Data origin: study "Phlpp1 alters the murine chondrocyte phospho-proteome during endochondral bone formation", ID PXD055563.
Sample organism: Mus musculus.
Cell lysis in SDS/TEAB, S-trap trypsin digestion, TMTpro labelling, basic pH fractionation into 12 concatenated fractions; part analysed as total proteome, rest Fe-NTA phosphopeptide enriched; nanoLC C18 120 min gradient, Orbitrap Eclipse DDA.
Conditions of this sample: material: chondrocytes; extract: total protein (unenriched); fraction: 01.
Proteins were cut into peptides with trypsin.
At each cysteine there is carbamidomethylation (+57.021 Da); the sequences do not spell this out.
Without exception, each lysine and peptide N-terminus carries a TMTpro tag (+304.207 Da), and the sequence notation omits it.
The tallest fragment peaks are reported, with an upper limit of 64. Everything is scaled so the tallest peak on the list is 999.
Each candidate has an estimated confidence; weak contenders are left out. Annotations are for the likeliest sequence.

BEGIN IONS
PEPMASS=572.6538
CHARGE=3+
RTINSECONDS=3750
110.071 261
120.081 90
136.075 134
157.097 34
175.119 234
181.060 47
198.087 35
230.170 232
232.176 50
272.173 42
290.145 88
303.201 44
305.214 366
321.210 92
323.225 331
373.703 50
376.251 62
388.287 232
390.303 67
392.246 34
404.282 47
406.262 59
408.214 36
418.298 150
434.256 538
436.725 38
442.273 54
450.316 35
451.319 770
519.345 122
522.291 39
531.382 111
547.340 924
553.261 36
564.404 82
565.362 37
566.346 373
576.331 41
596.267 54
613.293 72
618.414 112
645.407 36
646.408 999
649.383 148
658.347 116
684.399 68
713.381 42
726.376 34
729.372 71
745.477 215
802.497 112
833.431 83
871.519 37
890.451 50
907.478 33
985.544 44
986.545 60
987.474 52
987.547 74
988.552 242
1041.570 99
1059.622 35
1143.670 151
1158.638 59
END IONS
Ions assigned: 646.408 -> b3+, 547.340 -> b2+, 451.319 -> y1+, 434.256 -> b1+, 566.346 -> y2+, 305.214 -> tag ion, 745.477 -> b4+, 649.383 -> y3-CH4SO+, 519.345 -> a2+, 802.497 -> b5+, 618.414 -> a3+, 987.547 -> b7-NH3+ isotope, 986.545 -> b7-NH3+, 406.262 -> a1+, 713.381 -> y3+, 871.519 -> b6-H2O+, 157.097 -> internal VG, 907.478 -> y6-CH4SO+
Best hit: EIVVGSNM(+15.99)DK (near certain)
Modifications: oxidation on M8
Formula: C61[13C]14H128N14[15N]4O24S
Theoretical neutral mass: 1714.9421 Da
Explained intensity: 55%
Cleavages seen: 8 of 9
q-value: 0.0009
Organism: Mus musculus
Precursor neutral mass: 1714.940 Da
Order taken from the database: S6-N7